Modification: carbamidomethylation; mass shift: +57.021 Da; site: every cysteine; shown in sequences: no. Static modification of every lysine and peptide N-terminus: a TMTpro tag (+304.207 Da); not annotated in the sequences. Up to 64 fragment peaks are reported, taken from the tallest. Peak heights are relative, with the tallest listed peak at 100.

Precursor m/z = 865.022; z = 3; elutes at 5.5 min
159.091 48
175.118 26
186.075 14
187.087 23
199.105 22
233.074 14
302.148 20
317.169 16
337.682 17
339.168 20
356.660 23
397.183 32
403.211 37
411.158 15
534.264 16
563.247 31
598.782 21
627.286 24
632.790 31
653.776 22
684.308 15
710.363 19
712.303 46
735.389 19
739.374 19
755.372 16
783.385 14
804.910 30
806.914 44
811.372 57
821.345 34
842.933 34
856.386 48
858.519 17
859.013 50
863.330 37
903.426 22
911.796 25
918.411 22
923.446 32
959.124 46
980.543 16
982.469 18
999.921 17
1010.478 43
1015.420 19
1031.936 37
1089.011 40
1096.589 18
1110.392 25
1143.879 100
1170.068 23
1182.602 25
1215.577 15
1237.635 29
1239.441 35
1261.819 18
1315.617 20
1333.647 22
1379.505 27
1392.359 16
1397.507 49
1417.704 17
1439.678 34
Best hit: CCSVGAAWGTEECEECPMR - 99%
Molecular formula: C97[13C]7H162N28[15N]2O37S5 | Theoretical neutral mass: 2592.0496 Da | Bond coverage: 10 of 18 | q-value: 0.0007 | Protein match: Fibrillin-1 (FBN1, P35555) | Position in protein: 981-999 | Organism: Homo sapiens
Explained peaks: 811.372: b4, 859.013: precursor-H2O+++, 1397.507: y11, 159.091: immonium W, 712.303: b3, 1010.478: b7, 403.211: y3, 863.330: y14++, 1239.441: y9, 563.247: y4, 1379.505: y11-H2O, 175.118: y1, 1110.392: y8, 982.469: a7, 684.308: a3

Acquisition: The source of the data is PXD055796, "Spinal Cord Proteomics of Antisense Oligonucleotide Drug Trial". Organism: Homo sapiens. Conditions of this sample: run type: fraction series; material: spinal cord tissue; extract: high-pH reversed-phase peptide fraction; fraction: 43. Cleavage enzyme: trypsin. Acquired on Orbitrap Astral with HCD.